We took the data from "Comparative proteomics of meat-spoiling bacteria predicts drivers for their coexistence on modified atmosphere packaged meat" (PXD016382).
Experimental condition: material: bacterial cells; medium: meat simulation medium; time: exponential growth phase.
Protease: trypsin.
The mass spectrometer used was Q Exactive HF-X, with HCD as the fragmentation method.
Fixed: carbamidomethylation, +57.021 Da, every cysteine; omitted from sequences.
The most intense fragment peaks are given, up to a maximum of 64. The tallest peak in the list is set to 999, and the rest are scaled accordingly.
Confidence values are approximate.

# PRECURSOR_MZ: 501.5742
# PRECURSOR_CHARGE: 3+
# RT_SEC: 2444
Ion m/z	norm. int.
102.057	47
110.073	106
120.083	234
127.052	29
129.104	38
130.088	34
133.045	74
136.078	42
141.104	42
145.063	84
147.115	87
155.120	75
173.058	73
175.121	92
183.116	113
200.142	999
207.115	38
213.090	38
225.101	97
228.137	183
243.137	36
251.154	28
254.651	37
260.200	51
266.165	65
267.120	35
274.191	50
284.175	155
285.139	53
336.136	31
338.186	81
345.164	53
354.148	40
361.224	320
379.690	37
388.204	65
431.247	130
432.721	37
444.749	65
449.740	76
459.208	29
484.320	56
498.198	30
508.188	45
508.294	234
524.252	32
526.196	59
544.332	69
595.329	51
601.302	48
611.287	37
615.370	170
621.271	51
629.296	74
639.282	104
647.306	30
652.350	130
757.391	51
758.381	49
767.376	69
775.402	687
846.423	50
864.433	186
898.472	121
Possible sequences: {"N(deam)GESHLPDGSFSVR": "98%"}
Modified residues: deamidation on N1
Chemical formula: C63H95N19O24
Precursor mass error: +14.0 ppm
Share of listed intensity explained: 35%
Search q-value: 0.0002
Order not shown by the fragments: N1-G2, E3-H5
Ions assigned:
immonium E	102.057
immonium H	110.073
immonium F	120.083
a2	145.063
b2	173.058
y1	175.121
y4^2+	254.651
y2	274.191
internal-ESH-18	336.136
internal-SHL	338.186
internal-ESH	354.148
y3	361.224
y8^2+	432.721
a5	498.198
b5-18	508.188
y4	508.294
b5	526.196
y5	595.329
a6	611.287
b6-18	621.271
b6	639.282
y6	652.350
y7	767.376
y8-18	846.423
y8	864.433